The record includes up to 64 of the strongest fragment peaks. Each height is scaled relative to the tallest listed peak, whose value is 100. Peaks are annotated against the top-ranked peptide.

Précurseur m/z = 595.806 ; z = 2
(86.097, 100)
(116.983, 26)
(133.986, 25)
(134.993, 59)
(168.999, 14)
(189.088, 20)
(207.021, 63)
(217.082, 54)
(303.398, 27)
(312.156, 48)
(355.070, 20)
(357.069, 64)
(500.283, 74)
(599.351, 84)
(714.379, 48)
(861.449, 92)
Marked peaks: y4 500.283, y5 599.351, y6 714.379, y7 861.449, b2 217.082, b3-H2O 312.156, a2 189.088, L/I immonium 86.097
Assignment: DTIFDVPVER
ID confidence: near certain, 99%
Alternatives: none
Modifications: none
Theoretical neutral mass: 1189.5979 Da
Bonds covered: 5 of 9
Precursor neutral mass: 1189.597 Da
Order not fixed by the main ion series: D1-T2, P7-R10

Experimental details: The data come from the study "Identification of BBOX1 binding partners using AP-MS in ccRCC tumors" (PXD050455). Derived from Homo sapiens. Conditions of this sample: material: cell-derived xenograft tumor; extract: HA-agarose immunoprecipitate, tryptic digest. Digestion: trypsin. Note that the data were acquired on Q Exactive HF with HCD fragmentation.